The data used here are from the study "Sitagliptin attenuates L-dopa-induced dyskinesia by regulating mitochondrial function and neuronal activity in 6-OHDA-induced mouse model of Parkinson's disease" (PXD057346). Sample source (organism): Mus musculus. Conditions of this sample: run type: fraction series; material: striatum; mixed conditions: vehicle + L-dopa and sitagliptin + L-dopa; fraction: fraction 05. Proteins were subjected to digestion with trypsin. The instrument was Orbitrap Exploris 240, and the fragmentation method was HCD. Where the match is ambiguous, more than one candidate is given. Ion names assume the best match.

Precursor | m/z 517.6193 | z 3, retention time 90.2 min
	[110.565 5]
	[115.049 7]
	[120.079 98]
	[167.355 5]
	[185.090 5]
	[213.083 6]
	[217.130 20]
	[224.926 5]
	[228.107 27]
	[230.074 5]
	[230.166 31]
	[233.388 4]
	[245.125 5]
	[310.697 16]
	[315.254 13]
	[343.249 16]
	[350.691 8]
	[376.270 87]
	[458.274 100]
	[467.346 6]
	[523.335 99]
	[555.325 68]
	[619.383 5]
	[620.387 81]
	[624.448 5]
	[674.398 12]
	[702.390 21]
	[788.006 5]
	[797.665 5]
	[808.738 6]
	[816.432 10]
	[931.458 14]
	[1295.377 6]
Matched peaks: 115.049 [internal-GG], 120.079 [imm F], 185.090 [internal-DP-CO], 213.083 [internal-DP], 217.130 [internal-PF-CO], 230.074 [internal-GGD], 230.166 [tag ion], 245.125 [internal-PF], 310.697 [y3++], 315.254 [a1+], 343.249 [b1+], 376.270 [y1+], 458.274 [b2+], 523.335 [y2+], 555.325 [b3+], 620.387 [y3+], 674.398 [a4+], 702.390 [b4+], 816.432 [b6+], 931.458 [b7+]
Candidates:
1. (+229.16)-IDPFGGDPFK(+229.16) - high
Mods: a TMT 6/10/11-plex tag on the N-terminus and a TMT 6/10/11-plex tag on K10
Monoisotopic mass: 1549.8546 Da
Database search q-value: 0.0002
Protein's organism: Mus musculus